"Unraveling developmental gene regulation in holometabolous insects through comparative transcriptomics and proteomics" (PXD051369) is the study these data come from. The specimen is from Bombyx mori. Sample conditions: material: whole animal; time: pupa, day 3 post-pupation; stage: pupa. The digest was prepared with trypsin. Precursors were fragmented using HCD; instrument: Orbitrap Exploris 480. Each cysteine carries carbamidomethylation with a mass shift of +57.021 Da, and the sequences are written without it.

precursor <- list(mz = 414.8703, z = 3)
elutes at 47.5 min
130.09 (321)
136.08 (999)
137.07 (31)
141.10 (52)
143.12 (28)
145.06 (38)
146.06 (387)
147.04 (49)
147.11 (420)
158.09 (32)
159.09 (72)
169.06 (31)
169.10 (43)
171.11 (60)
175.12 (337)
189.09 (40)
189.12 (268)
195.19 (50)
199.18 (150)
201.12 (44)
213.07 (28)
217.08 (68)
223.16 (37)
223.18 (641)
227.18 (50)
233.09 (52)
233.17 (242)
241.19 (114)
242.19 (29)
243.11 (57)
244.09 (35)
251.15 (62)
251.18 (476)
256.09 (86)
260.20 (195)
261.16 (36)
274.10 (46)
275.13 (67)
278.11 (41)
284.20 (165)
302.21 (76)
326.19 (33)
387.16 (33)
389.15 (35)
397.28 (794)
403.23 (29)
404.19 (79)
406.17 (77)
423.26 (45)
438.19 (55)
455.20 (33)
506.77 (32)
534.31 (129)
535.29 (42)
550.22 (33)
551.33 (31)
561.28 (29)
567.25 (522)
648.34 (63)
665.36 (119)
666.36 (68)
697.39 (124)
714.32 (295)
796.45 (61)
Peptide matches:
#1 (+26.02)-M(+15.99)GSEVYHHLK - 85%
Error: +2.2 ppm
Bonds covered: 6 of 9
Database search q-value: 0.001
Assignments: {"130.09": "y1-NH3", "136.08": "imm(Y)", "146.06": "a1", "147.11": "y1", "213.07": "b2-H2O", "242.19": "y2-H2O", "256.09": "int. GSE-H2O", "260.20": "y2", "274.10": "int. GSE", "438.19": "int. YHH", "506.77": "y8 2+", "534.31": "y4", "697.39": "y5", "796.45": "y6"}